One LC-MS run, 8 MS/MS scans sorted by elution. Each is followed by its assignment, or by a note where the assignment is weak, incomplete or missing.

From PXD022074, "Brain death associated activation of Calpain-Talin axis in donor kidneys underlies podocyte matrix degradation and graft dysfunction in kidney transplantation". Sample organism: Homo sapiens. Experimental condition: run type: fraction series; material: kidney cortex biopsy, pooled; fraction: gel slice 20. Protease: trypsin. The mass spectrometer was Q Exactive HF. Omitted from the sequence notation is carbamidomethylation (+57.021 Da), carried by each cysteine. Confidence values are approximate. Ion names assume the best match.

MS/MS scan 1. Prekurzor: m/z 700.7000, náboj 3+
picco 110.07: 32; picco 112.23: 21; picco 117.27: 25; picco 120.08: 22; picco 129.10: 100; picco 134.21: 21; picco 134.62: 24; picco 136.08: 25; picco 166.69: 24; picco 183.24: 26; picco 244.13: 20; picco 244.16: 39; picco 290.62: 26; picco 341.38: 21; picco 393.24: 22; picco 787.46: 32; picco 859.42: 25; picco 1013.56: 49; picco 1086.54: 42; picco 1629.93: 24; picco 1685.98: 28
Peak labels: y7 = 787.46, b8 = 859.42, y9 = 1013.56, b10 = 1086.54
Suggested sequence: AIRESGMNLNPEVEGTLIR as its M+1 isotope, about even

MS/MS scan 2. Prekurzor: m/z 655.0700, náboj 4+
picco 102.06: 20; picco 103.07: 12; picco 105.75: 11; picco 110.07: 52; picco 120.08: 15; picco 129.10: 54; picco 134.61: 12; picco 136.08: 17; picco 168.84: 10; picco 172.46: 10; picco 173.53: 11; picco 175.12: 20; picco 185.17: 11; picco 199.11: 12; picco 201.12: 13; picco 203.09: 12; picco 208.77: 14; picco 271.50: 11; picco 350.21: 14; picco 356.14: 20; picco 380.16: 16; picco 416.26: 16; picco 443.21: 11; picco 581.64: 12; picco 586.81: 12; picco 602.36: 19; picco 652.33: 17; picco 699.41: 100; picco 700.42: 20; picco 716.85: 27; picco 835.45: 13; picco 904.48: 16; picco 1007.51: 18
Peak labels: immonium E = 102.06, immonium H = 110.07, y1 = 175.12, y7++ = 350.21, int EPE = 356.14, y4 = 416.26, b11++ = 586.81, y6 = 602.36, b12++ = 652.33, y7 = 699.41, b13++ = 716.85, b7 = 904.48
Suggested sequence: HPDRWIVPGGGMEPEEEPSVAAVR as its M+2 isotope, highly likely
Theoretical neutral mass: 2614.2598 Da | Intensity explained: 51% | Source protein: Diphosphoinositol polyphosphate phosphohydrolase 1 (NUDT3, O95989) | Species: Homo sapiens | Order not fixed by the main ion series: H1-V7, P8-G11, P14-E17, S19-V20, A21-V23

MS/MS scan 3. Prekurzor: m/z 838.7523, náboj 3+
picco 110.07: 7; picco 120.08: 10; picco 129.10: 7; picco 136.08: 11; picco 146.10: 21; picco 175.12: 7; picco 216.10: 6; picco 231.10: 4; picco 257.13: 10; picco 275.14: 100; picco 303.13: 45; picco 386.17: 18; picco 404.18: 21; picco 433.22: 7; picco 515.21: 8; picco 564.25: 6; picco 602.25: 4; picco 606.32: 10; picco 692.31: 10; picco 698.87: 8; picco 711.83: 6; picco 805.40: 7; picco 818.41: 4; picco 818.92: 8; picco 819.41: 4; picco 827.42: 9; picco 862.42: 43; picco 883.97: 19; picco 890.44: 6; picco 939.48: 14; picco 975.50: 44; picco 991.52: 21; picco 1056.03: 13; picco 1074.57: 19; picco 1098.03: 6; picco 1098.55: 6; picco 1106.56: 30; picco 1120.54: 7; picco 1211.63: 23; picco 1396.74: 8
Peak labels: immonium H = 110.07, immonium F = 120.08, y1 = 175.12, int SQ = 216.10, int TE = 231.10, a2 = 275.14, b2 = 303.13, b3-H2O = 386.17, b3 = 404.18, y4 = 433.22, b4-H2O = 515.21, y5 = 564.25, b5-H2O = 602.25, y11++ = 606.32, y6 = 692.31, y13++ = 698.87, b12-H2O++ = 711.83, y7 = 805.40, b14-NH3++ = 818.41, y15-NH3++ = 818.92, y15++ = 827.42, y8 = 862.42, y16++ = 883.97, y17-NH3++ = 939.48, y9 = 975.50, y18++ = 991.52, y19++ = 1056.03, y10 = 1074.57, y20++ = 1106.56, y11 = 1211.63, y13 = 1396.74
Suggested sequence: [Delta:H(2)C(2)]-EFTESQLQEGKHVIGLQMGSNR, highly likely
Theoretical neutral mass: 2513.2333 Da | Mass error: +0.7 ppm | Intensity explained: 87% | Source protein: Transgelin (TAGLN, Q01995) | Species: Homo sapiens | Order not fixed by the main ion series: E1-F2, S5-Q6, Q8-E9, G10-K11, G19-N21

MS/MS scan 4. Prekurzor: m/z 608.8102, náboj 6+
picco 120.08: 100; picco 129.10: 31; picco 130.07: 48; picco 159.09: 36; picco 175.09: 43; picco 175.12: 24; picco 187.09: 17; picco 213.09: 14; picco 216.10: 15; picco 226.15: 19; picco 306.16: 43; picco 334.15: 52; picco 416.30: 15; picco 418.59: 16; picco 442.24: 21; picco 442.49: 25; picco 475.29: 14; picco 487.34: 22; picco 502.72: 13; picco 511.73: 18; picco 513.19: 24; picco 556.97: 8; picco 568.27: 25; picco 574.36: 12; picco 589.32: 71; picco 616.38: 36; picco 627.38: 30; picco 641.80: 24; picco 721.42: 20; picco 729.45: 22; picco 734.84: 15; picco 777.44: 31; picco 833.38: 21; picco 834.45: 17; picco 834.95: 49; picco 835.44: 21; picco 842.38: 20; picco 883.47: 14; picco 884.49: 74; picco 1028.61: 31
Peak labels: immonium F = 120.08, immonium W = 159.09, y1 = 175.12, int TN = 216.10, int PK = 226.15, int FW-CO = 306.16, int FW = 334.15, y3 = 416.30, y11+++ = 418.59, y4 = 487.34, b10-H2O++ = 502.72, b10++ = 511.73, b11++ = 568.27, y5 = 616.38, y11++ = 627.38, b12++ = 641.80, y6 = 729.45, b13++ = 734.84, y15++ = 777.44, b15-H2O++ = 833.38, y16++ = 834.45, b15++ = 842.38, y9 = 1028.61
Suggested sequence: FN[Deamidated]GGGHINHSIFWTNLSPNGGGEPKGELLEAIKR, more likely than not / FNGGGHIN[Deamidated]HSIFWTNLSPNGGGEPKGELLEAIKR, less likely
Source protein: Superoxide dismutase [Mn], mitochondrial (SOD2, P04179) | Species: Homo sapiens

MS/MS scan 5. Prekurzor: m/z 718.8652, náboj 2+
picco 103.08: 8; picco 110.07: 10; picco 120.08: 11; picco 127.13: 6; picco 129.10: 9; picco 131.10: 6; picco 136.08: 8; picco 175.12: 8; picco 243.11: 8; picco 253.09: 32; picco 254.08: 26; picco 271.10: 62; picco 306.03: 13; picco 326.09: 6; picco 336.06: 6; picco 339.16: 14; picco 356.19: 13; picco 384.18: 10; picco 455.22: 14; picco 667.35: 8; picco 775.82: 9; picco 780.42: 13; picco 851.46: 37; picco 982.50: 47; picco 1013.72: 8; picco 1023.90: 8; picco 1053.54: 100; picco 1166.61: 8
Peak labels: immonium Y = 136.08, y1 = 175.12, a2 = 243.11, b2-H2O = 253.09, b2-NH3 = 254.08, b2 = 271.10, a3 = 356.19, b3 = 384.18, b4 = 455.22, y5 = 667.35, y6 = 780.42, y7 = 851.46, y8 = 982.50, y9 = 1053.54, y10 = 1166.61
Suggested sequence: [Acetyl]-NNIAMALEVTYR, more likely than not

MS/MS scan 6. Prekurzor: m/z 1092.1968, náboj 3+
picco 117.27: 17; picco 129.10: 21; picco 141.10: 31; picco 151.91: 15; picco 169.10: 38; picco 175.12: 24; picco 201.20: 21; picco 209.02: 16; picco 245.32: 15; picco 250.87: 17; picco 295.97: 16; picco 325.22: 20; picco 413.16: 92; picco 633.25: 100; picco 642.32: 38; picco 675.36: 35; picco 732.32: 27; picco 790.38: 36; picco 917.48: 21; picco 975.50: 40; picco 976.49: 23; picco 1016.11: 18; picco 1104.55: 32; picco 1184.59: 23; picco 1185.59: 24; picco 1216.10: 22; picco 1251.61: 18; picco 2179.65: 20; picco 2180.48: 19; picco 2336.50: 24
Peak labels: a2 = 141.10, b2 = 169.10, y1 = 175.12, b4 = 413.16, b6 = 633.25, y6 = 675.36, b7 = 732.32, y7 = 790.38, y9 = 975.50, y10 = 1104.55, y11 = 1251.61
Suggested sequence: [Delta:H(2)C(2)]-AAEDYGVIKTDMFQTVDLFEGKDMAAVQR, about even

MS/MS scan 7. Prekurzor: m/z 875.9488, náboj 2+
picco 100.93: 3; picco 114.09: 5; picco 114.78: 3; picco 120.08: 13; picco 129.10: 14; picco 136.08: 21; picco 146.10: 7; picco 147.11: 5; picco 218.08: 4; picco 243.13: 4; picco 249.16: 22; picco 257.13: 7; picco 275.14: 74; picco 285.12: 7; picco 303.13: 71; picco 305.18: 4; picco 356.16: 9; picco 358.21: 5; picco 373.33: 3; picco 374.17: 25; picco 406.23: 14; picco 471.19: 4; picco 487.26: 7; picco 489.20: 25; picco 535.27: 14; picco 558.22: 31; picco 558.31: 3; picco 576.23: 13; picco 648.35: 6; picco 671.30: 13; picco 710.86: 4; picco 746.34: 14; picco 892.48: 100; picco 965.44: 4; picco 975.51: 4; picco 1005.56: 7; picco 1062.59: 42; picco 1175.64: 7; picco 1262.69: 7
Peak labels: immonium F = 120.08, y1-H2O = 129.10, y1 = 147.11, int LE = 243.13, a2 = 275.14, b2-H2O = 285.12, b2 = 303.13, y3 = 305.18, b3-H2O = 356.16, int IPF = 358.21, b3 = 374.17, y4 = 406.23, b4-H2O = 471.19, int PFLE = 487.26, b4 = 489.20, y5 = 535.27, b5-H2O = 558.22, b5 = 576.23, y6 = 648.35, b6-H2O = 671.30, b7 = 746.34, y8 = 892.48, y9 = 1005.56, y10 = 1062.59, y12 = 1262.69
Suggested sequence: [Delta:H(2)C(2)]-EFADSLGIPFLETSAK, highly likely
Theoretical neutral mass: 1749.8825 Da | Mass error: +0.3 ppm | Intensity explained: 84% | Order not fixed by the main ion series: E1-F2, P9-F10, S14-A15

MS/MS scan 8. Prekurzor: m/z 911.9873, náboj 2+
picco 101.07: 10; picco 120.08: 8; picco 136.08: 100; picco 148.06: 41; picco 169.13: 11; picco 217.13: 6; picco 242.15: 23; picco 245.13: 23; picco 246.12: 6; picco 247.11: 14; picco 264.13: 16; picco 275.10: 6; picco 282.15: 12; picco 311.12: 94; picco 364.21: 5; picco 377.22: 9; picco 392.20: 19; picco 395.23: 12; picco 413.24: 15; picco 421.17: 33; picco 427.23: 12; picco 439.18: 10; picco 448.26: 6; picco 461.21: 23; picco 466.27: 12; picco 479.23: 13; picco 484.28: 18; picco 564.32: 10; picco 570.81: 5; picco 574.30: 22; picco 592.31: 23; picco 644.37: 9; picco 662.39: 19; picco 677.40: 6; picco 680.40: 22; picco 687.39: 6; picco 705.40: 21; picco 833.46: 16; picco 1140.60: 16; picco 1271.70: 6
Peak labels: immonium Q = 101.07, immonium F = 120.08, immonium Y = 136.08, y1 = 148.06, int PF-CO = 217.13, int LQ = 242.15, int PF = 245.13, b2-H2O = 282.15, y2 = 311.12, int PFF = 392.20, b3-H2O = 395.23, b3 = 413.24, y3-H2O = 421.17, y3 = 439.18, b4-H2O = 466.27, int PFFS = 479.23, b4 = 484.28, b10-H2O++ = 570.81, int PFFSL = 592.31, b6-H2O = 662.39, b6 = 680.40, int PFFSLL = 705.40, b10-H2O = 1140.60, b11 = 1271.70
Suggested sequence: [Acetyl]-EKLAPVPFFSLLQYE, more likely than not / EK[Acetyl]LAPVPFFSLLQYE, less likely
Source protein: Adenine phosphoribosyltransferase (APRT, P07741) | Species: Homo sapiens